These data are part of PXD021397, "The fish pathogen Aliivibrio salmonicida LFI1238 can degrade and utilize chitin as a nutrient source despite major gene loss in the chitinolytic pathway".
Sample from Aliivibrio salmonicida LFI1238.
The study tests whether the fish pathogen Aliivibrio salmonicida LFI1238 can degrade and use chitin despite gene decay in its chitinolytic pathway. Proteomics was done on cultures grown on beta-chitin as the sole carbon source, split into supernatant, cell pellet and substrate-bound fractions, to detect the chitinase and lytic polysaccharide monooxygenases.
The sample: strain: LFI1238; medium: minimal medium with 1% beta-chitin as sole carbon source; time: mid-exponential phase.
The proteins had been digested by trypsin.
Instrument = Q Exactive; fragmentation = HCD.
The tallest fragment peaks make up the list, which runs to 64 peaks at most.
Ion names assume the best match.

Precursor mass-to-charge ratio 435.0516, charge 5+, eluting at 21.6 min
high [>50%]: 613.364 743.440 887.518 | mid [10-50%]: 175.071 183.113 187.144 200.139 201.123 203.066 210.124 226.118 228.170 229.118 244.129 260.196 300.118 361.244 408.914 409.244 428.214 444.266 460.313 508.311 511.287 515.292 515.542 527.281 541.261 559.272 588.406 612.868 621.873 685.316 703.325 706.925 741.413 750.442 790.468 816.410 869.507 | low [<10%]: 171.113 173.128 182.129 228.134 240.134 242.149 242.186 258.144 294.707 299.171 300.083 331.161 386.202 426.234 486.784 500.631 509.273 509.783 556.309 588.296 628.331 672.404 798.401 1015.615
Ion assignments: y8+ = 887.518, y11-NH3++ = 613.364, y3+ = 361.244, y8++ = 444.266, a2+ = 201.123, int KPSD = 428.214, y4+ = 460.313, int DS-CO = 175.071, int DK = 244.129, y9++ = 508.311, y11-H2O++ = 612.868, b2+ = 229.118, b5-H2O+ = 541.261, y2+ = 260.196, y14++ = 750.442, int PSDKV = 527.281, int DS = 203.066, b8+ = 816.410, y11++ = 621.873, y5+ = 588.406, b5+ = 559.272, int VK = 228.170, y13++ = 706.925, y7+ = 790.468, int PSD = 300.118, int QV-CO = 200.139, y8-H2O+ = 869.507, y9+ = 1015.615, int PSDKVT = 628.331, int SGLQ = 386.202, int GLQ = 299.171, y14+++ = 500.631, b8-H2O+ = 798.401, int LQ = 242.149, int QV = 228.134, y2-H2O+ = 242.186, int SDK = 331.161, y5++ = 294.707, int LSG-H2O = 240.134, int LSG = 258.144, int GL = 171.113
Best candidate: IDSDKLSGLQVKPSDKVTIK - 0.99
Monoisotopic mass: 2170.2209 Da
Precursor error: +0.3 ppm
Backbone bonds with an ion: 13 of 19
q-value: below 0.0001
Source protein: Exported protein (VSAL_II0288, B6EQR4)
Position in protein: 85-104
Organism: Aliivibrio salmonicida
Order not fixed by the main ion series: I1-D2, S3-K5, Q10-V11, S14-D15, I19-K20